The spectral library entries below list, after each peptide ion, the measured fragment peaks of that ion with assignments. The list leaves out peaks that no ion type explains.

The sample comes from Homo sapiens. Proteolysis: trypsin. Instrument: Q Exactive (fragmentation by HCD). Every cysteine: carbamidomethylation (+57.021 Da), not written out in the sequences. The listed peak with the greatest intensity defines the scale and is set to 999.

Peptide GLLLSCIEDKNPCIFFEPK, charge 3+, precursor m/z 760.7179
244.165 / 999 [y2],
284.196 / 555 [b3],
1037.509 / 458 [y8],
171.113 / 449 [b2],
248.070 / 241 [int. SC],
199.180 / 222 [int. LL-CO],
355.197 / 211 [y3-H2O],
667.342 / 205 [y5],
226.154 / 173 [y2-H2O],
246.127 / 149 [int. CI-CO],
1151.547 / 144 [y9],
267.149 / 143 [int. FF-CO],
794.355 / 137 [int. PCIFFE],
201.123 / 128 [int. LS],
361.150 / 125 [int. LSC],
942.432 / 124 [y15++],
173.128 / 124 [int. LS-CO],
520.276 / 118 [y4],
258.090 / 118 [int. PC],
371.175 / 118 [int. PCI],
780.431 / 114 [y6],
227.176 / 103 [int. LL],
519.257 / 103 [y8++],
343.142 / 92 [int. LSC-H2O],
940.452 / 83 [y7],
295.143 / 81 [int. FF],
243.132 / 74 [int. IE],
1523.717 / 73 [y12],
244.128 / 69 [int. DK],
274.121 / 69 [int. CI],
1394.670 / 65 [y11],
518.245 / 64 [int. PCIF],
215.139 / 63 [int. IE-CO],
1001.491 / 62 [b9],
1243.635 / 55 [b11],
277.118 / 55 [int. FE],
1279.661 / 55 [y10],
261.157 / 54 [int. IF],
490.198 / 53 [int. SCIE],
230.095 / 52 [int. PC-CO]
Probability: 99%